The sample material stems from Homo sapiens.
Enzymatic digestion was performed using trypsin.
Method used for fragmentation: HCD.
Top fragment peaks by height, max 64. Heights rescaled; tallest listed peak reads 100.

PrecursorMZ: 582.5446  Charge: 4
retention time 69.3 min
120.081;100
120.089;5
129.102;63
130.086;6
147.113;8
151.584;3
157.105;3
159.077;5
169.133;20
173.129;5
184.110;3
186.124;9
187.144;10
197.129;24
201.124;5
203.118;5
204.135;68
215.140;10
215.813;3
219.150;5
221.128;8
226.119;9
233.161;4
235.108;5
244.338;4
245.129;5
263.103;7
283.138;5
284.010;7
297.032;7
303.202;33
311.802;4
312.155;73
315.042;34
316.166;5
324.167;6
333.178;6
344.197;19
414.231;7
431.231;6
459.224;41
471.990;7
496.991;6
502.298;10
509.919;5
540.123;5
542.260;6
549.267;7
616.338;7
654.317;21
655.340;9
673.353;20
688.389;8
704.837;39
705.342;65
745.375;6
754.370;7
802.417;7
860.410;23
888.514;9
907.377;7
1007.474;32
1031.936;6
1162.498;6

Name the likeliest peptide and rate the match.
ITFPVDFVTGDKFDENAQVGK
Match confidence: near certain

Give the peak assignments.
147.113: y1
204.135: y2
303.202: y3
502.298: y5
616.338: y6
745.375: y7
860.410: y8
1007.474: y9
654.317: y12(2+)
704.837: y13(2+)
754.370: y14(2+)
215.140: b2
673.353: b6
129.102: y1-H2O
130.086: y1-NH3
186.124: y2-H2O
414.231: y4-NH3
197.129: b2-H2O
344.197: b3-H2O
655.340: b6-H2O
802.417: b7-H2O
187.144: a2
159.077: TG internal
173.129: VT-CO internal
201.124: VT internal
235.108: DF-CO internal
245.129: FP internal
263.103: DF internal
312.155: PVD internal
459.224: FPVD internal
120.081: immonium F
705.342: y13(2+) M+1